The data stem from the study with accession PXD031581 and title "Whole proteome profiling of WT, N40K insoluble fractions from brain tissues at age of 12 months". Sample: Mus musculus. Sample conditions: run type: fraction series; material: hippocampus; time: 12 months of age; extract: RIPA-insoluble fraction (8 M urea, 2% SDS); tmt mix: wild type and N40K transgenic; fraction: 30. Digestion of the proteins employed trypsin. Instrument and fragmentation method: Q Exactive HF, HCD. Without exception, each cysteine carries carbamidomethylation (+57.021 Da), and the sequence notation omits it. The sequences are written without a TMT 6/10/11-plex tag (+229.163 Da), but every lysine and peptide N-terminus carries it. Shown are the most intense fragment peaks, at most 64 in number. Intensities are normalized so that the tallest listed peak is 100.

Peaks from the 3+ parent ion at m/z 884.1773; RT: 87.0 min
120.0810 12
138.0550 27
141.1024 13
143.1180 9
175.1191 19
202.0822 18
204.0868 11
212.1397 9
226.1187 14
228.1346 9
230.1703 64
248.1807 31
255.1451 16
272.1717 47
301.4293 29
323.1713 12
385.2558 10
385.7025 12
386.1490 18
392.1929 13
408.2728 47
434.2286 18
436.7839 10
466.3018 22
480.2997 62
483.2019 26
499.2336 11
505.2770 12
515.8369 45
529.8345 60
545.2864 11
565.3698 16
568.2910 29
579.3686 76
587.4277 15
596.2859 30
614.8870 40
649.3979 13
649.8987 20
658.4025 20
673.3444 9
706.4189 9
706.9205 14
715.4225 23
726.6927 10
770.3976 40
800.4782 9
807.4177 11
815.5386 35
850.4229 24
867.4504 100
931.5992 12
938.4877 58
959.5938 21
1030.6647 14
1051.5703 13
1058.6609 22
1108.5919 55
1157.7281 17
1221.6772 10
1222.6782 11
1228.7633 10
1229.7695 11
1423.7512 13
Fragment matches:
- 175.1191: y1 +R
- 272.1717: y2 +P
- 385.2558: y3 +I
- 545.2864: y4 +C
- 673.3444: y5 +Q
- 770.3976: y6 +P
- 385.7025: y6(2+)
- 867.4504: y7 +P
- 434.2286: y7(2+)
- 938.4877: y8 +A
- 1051.5703: y9 +I
- 1108.5919: y10 +G
- 1221.6772: y11 +L
- 587.4277: b1 +K
- 815.5386: b3 +LD
- 408.2728: b3(2+)
- 436.7839: b4(2+) +G
- 959.5938: b5 +S
- 480.2997: b5(2+)
- 1058.6609: b6 +V
- 529.8345: b6(2+)
- 1157.7281: b7 +V
- 579.3686: b7(2+)
- 1228.7633: b8 +A
- 614.8870: b8(2+)
- 658.4025: b9(2+) +S
- 715.4225: b10(2+) +N
- 800.4782: b12(2+) +LG
- 255.1451: y2-17
- 850.4229: y7-17
- 649.3979: b9-18(2+)
- 706.4189: b10-18(2+)
- 931.5992: a5
- 1030.6647: a6
- 202.0822: int(SN)
- 226.1187: int(PQ)
- 228.1346: int(NL)
- 323.1713: int(PPQ)
- 386.1490: int(PQC)
- 483.2019: int(PPQC)
- 499.2336: int(PQCI)
- 596.2859: int(PPQCI)
- 230.1703: whole tag
- 649.8987: b9-18(2+) 13C
- 706.9205: b10-18(2+) 13C
- 1222.6782: y11 13C
- 1229.7695: b8 13C
Plausible peptides:
* KLDGSVVASNLGIAPPQCIPR (prob. 99%)
PTMs: only the fixed ones
Theoretical neutral mass: 2649.5042 Da
Error: +2.2 ppm
Matched intensity: 80%
Backbone bonds with an ion: 19 of 20
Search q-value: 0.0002
From protein: SAM and SH3 domain-containing protein 1 (Sash1, P59808)
Neutral mass: 2649.510 Da
Order taken from the database: L2-D3